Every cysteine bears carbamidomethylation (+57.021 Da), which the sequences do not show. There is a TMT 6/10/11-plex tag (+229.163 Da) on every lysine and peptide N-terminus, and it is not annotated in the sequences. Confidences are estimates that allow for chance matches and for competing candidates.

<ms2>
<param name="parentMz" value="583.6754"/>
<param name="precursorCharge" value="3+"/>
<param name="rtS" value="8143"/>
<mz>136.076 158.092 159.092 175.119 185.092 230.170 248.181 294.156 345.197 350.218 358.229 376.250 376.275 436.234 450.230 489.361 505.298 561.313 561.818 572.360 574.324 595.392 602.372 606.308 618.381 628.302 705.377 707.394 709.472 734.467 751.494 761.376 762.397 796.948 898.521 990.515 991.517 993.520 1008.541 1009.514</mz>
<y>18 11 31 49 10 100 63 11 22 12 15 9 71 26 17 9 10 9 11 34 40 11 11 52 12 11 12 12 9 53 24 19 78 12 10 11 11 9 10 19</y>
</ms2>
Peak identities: 175.12 = y1, 751.49 = y6, 376.25 = y6++, 572.36 = y10++, 606.31 = b3, 705.38 = b4, 762.40 = b5, 450.23 = b6++, 158.09 = y1-NH3, 734.47 = y6-NH3, 294.16 = int. VGH, 230.17 = tag ion
Proposed peptide: NFDVGHVPIRLPR, probability 0.99
Elemental formula: C77[13C]4H130N23[15N]O19 | Calculated mass: 1748.0049 Da | Mass error: -0.3 ppm | Bond coverage: 6 of 12 | Species: Homo sapiens | Order taken from the database: N1-D3, P8-P12

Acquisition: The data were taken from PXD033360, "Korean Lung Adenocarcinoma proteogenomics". The sample was sourced from Homo sapiens. Digestion was done with trypsin. MS/MS on Q Exactive, fragmentation by HCD.